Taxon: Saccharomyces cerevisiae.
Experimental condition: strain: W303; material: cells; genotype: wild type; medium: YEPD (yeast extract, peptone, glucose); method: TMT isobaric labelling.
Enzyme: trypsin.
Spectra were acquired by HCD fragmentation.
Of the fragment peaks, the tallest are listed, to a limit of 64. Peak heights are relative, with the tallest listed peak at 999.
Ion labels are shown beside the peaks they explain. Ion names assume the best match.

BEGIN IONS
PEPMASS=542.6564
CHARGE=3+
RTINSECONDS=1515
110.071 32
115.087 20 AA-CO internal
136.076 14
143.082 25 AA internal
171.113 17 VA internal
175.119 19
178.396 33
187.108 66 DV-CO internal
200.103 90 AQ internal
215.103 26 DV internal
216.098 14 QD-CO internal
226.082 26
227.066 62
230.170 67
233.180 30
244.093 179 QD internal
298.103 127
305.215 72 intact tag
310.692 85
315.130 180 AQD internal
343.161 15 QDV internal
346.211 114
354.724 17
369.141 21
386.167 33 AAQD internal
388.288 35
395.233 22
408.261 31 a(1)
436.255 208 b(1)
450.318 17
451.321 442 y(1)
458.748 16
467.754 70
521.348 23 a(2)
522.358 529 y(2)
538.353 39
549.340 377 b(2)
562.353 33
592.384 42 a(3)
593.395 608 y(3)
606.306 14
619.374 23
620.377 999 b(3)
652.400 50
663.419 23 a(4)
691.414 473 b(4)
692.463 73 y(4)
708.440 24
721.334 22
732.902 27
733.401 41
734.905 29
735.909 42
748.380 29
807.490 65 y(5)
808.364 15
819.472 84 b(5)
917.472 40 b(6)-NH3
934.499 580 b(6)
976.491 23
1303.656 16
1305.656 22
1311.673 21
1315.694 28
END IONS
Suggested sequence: [TMTpro]-MLAAQDVAAK[TMTpro]
Match probability: 0.99
PTMs: a TMTpro tag on the N-terminus and a TMTpro tag on K10
Chemical formula: C59[13C]14H126N14[15N]4O20S
Calculated monoisotopic mass: 1624.9468 Da
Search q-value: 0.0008
Observed mass: 1624.947 Da
Order not fixed by the main ion series: none